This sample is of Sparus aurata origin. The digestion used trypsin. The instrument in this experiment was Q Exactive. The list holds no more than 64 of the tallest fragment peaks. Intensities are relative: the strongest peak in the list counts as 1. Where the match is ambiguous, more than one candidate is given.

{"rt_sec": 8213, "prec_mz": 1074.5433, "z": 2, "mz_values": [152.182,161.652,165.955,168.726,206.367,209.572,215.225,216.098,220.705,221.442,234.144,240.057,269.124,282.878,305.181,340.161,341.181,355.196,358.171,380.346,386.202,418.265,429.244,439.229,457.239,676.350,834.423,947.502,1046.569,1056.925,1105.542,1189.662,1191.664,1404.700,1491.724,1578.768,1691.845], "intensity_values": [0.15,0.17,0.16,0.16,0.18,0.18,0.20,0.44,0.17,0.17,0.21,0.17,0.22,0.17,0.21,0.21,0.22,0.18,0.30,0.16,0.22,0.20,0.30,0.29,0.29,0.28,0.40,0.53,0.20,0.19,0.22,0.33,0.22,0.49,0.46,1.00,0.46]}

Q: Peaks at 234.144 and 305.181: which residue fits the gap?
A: The difference is 71.037, which corresponds to alanine (A), residue mass 71.037.

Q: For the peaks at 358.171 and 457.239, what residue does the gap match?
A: The residue matching the gap of 99.068 is valine (V), residue mass 99.068.

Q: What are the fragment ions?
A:
* 234.144 = y2
* 305.181 = y3
* 418.265 = y4
* 676.350 = y6
* 834.423 = y8
* 947.502 = y9
* 1046.569 = y10
* 1404.700 = y13
* 1491.724 = y14
* 1578.768 = y15
* 1691.845 = y16
* 358.171 = b5
* 457.239 = b6
* 269.124 = b4-H2O
* 340.161 = b5-H2O
* 439.229 = b6-H2O
* 429.244 = a6
* 216.098 = int(ASG)

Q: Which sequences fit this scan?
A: AASGAVLSSGDWVLSAEELASK [0.99]

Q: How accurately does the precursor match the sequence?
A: By calculation the m/z is 1074.5446, which means an error of -1.2 ppm.

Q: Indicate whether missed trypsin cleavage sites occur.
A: Zero.